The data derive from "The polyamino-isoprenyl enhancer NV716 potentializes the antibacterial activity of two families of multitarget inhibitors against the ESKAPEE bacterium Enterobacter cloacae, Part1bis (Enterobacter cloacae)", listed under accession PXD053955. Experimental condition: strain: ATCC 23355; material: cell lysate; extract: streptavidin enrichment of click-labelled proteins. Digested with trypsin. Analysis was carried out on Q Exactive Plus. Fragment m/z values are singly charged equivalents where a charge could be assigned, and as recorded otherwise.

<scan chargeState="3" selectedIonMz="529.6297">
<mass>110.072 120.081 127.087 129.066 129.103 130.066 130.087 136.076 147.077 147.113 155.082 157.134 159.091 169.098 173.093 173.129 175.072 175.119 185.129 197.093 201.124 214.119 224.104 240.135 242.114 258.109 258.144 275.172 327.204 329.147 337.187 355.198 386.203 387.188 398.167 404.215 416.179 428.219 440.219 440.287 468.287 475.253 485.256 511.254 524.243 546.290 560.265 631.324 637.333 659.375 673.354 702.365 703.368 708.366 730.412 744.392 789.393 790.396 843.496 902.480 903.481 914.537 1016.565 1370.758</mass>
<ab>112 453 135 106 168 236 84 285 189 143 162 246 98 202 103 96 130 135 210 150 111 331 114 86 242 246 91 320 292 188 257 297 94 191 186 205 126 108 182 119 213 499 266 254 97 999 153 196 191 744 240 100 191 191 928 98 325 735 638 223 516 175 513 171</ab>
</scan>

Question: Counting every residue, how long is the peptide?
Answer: 17 residues long.

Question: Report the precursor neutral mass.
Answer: Result 1585.867 Da; calc: (m/z − 1.00728) × 3.

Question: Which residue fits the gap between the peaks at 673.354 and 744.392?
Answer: A residue mass of 71.037, that of alanine (A), matches the observed gap of 71.038.

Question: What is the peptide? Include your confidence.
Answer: SSTAVNLALALAAEGAK (confidence 0.99)

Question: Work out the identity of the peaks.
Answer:
129.066: int. GA
129.103: y1-H2O
130.087: y1-NH3
147.077: a2
147.113: y1
155.082: int. TA-H2O
157.134: int. LA-CO
173.093: int. TA
175.072: b2
185.129: int. LA
201.124: y2-NH3
214.119: int. VN
258.109: b3-H2O
258.144: y3-NH3
275.172: y3
327.204: int. VNL
329.147: b4-H2O
386.203: y4-H2O
387.188: y4-NH3
404.215: y4
428.219: b5-H2O
475.253: y5
546.290: y6
560.265: b6
659.375: y7
673.354: b7
730.412: y8
744.392: b8
843.496: y9
914.537: y10